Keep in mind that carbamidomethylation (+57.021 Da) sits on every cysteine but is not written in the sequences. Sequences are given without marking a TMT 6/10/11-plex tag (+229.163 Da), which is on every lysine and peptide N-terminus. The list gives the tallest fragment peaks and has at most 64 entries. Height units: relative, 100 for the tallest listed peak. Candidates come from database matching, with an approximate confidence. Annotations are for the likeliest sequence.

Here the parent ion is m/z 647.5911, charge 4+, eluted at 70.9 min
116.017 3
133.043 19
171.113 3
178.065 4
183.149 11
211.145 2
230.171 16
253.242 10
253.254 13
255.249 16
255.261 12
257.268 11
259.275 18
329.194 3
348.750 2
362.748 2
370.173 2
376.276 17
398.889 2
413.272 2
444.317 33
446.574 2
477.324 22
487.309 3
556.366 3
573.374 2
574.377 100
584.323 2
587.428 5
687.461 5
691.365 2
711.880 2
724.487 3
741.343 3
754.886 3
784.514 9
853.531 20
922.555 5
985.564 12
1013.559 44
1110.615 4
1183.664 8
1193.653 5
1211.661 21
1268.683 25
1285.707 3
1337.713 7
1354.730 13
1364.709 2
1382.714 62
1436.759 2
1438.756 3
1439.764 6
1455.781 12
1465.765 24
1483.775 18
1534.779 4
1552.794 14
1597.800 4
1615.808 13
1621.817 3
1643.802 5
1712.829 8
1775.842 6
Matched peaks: immonium C(cam) 133.043, int PL-28 183.149, int PL 211.145, whole tag 230.171, b2^2 362.748, int PTGN 370.173, y1 376.276, y2 477.324, y3-18 556.366, y3 574.377, b1 587.428, y4 687.461, b2 724.487, y5 784.514, b3 853.531, a4 985.564, b4 1013.559, b5 1110.615, a6 1183.664, b6-18 1193.653, b6 1211.661, b7 1268.683, a8 1354.730, b8-18 1364.709, b8 1382.714, a9 1455.781, b9-18 1465.765, b9 1483.775, a10 1615.808, b10 1643.802
Sequence: KHECPTGNTCCPLPTK 99%
PTMs: only the fixed ones
Explained intensity: 70%
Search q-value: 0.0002
Observed mass: 2586.335 Da
Residues the ladder does not order: none

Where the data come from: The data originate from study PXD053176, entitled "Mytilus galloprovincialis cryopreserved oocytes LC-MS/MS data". The sample under study is from Mytilus galloprovincialis. The sample: material: oocytes; multiplexed conditions: seawater control, DMSO 1.5 M, ethylene glycol 1.5 M, each cryoprotectant with flash freezing or monitored slow freezing; fraction: 6. The peptides come from proteins digested with trypsin. Acquired on LTQ Orbitrap Elite.